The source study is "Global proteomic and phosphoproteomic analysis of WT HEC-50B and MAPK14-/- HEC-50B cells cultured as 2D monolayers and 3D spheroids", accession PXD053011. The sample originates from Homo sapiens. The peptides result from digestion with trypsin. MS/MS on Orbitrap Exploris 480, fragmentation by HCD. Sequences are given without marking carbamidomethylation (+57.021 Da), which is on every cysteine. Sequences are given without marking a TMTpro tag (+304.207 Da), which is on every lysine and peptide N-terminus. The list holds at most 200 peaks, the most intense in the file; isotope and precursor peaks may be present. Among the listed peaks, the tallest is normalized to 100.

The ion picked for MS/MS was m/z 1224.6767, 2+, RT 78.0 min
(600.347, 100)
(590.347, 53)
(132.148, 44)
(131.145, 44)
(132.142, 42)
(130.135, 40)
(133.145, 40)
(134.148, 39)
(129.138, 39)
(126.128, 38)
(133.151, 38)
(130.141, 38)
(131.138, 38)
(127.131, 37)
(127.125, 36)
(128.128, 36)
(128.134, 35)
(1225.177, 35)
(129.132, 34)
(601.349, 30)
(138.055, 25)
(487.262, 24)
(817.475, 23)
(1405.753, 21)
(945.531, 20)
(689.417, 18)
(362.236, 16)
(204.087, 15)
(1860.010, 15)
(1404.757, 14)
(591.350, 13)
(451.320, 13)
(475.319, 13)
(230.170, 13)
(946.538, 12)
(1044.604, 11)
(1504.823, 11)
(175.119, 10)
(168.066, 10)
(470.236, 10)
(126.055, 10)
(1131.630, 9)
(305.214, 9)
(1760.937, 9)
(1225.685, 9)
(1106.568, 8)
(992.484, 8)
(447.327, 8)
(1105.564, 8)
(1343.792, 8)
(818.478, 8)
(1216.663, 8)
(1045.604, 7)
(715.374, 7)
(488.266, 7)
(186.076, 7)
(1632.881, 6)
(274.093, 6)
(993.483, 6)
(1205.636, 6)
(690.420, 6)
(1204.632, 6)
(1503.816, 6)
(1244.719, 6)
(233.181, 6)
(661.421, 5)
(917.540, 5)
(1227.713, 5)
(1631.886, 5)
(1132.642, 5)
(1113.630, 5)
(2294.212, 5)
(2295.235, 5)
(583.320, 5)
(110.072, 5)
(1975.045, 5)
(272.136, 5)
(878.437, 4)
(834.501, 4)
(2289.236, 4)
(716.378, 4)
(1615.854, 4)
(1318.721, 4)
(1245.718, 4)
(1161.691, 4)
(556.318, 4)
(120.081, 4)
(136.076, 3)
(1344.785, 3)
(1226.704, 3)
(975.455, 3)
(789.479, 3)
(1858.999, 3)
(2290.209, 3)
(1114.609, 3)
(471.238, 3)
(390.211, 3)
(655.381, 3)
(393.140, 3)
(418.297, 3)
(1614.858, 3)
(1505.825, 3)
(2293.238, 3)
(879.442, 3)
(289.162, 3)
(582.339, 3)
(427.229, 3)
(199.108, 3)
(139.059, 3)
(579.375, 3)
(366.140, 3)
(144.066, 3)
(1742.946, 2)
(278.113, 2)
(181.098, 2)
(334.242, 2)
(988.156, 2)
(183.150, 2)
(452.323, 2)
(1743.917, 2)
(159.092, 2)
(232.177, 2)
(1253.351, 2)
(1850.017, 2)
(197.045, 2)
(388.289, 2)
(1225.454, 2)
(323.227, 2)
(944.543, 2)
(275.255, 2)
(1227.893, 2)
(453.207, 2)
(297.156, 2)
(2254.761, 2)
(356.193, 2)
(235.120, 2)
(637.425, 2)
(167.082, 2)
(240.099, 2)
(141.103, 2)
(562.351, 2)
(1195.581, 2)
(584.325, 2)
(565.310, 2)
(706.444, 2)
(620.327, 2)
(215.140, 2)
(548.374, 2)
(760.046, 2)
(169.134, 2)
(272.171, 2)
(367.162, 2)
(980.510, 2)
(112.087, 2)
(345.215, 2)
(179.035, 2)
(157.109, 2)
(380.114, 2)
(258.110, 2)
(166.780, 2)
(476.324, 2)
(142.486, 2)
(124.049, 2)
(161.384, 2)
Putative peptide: GIDVQQVSLVINYDLPTNR
Match probability: 99%
Modifications: only the fixed ones | Theoretical neutral mass: 2447.3345 Da | Precursor error: +1.8 ppm | Bonds covered: 18 of 18 | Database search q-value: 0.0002 | Measured neutral mass: 2447.339 Da
Fragment assignments: immonium R-NH3 = 112.087, reporter ion = 126.128, reporter ion = 127.125, reporter ion = 127.131, reporter ion = 128.128, reporter ion = 128.134, reporter ion = 129.132, reporter ion = 129.138, reporter ion = 130.135, reporter ion = 130.141, reporter ion = 131.138, reporter ion = 131.145, reporter ion = 132.142, reporter ion = 132.148, reporter ion = 133.145, reporter ion = 133.151, reporter ion = 134.148, immonium Y = 136.076, y1-H2O = 157.109, y1 = 175.119, internal PT-H2O = 181.098, internal PT = 199.108, y2-NH3 = 272.136, internal NY = 278.113, y2 = 289.162, tag ion = 305.214, a1 = 334.242, internal VQQ = 356.193, b1 = 362.236, y3 = 390.211, internal NYD = 393.140, a2 = 447.327, y4-NH3 = 470.236, y4-NH3 isotope = 471.238, b2 = 475.319, b2 isotope = 476.324, y4 = 487.262, y4 isotope = 488.266, a3 = 562.351, y5-H2O = 582.339, y5-NH3 = 583.320, y5-NH3 isotope = 584.325, b3 = 590.347, b3 isotope = 591.350, y5 = 600.347, y5 isotope = 601.349, a4 = 661.421, b4 = 689.417, b4 isotope = 690.420, y6 = 715.374, y6 isotope = 716.378, a5 = 789.479, b5 = 817.475, b5 isotope = 818.478, y7 = 878.437, y7 isotope = 879.442, a6 = 917.540, b6 = 945.531, b6 isotope = 946.538, y8-NH3 = 975.455, y8 = 992.484, y8 isotope = 993.483, b7 = 1044.604, b7 isotope = 1045.604, y9 = 1105.564, y9 isotope = 1106.568, b8-H2O = 1113.630, b8-NH3 = 1114.609, b8 = 1131.630, b8 isotope = 1132.642, y10 = 1204.632, y10 isotope = 1205.636, b9-H2O = 1226.704, b9 = 1244.719, b9 isotope = 1245.718, b10 = 1343.792, b10 isotope = 1344.785, y12 = 1404.757, y12 isotope = 1405.753, y13 = 1503.816, y14-NH3 = 1614.858, y14-NH3 isotope = 1615.854, y14 = 1631.886, y14 isotope = 1632.881, y16 = 1858.999